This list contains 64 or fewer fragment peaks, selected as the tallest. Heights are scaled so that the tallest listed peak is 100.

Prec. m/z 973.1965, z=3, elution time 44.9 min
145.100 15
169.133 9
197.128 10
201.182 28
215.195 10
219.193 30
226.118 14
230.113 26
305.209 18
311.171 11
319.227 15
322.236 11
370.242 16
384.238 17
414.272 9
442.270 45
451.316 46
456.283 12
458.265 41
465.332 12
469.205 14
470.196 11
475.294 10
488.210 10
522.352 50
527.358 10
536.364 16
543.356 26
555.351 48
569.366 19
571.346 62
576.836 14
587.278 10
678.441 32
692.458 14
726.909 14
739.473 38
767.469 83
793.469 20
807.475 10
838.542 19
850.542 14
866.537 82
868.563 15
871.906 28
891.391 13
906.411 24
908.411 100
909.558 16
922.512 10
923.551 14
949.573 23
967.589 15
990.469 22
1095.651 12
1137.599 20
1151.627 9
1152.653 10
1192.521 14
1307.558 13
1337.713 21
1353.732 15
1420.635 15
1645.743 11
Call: (itraq8)-HIP(ox)VVTQGSNVQSLTQDDGVAK(itraq8) (confidence 35%) or (itraq8)-H(ox)IPVVTQGSNVQSLTQDDGVAK(itraq8) (confidence 35%)
The fragments leave the site open.
Precursor neutral mass: 2916.568 Da
Matched peaks under the best match: 230.113 int(TQ), 305.209 cleaved tag, 384.238 b4^2, 414.272 a1, 442.270 b1, 451.316 y1, 475.294 b6-H2O^2, 522.352 y2, 527.358 a2, 555.351 b2, 576.836 b8^2, 678.441 y4, 726.909 b11^2, 739.473 a4, 767.469 b4, 793.469 y5, 838.542 a5, 866.537 b5, 949.573 b6-H2O, 967.589 b6, 1095.651 b7, 1137.599 y8, 1152.653 b8, 1337.713 y10, 1353.732 b10

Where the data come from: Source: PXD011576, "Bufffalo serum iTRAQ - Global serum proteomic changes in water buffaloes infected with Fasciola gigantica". The analysed material came from Bos taurus. Conditions of this sample: material: serum; extract: abundant protein depletion (ProteoMiner), tryptic peptides. Digestion was done with trypsin. The mass spectrometer used was LTQ Orbitrap, with HCD as the fragmentation method.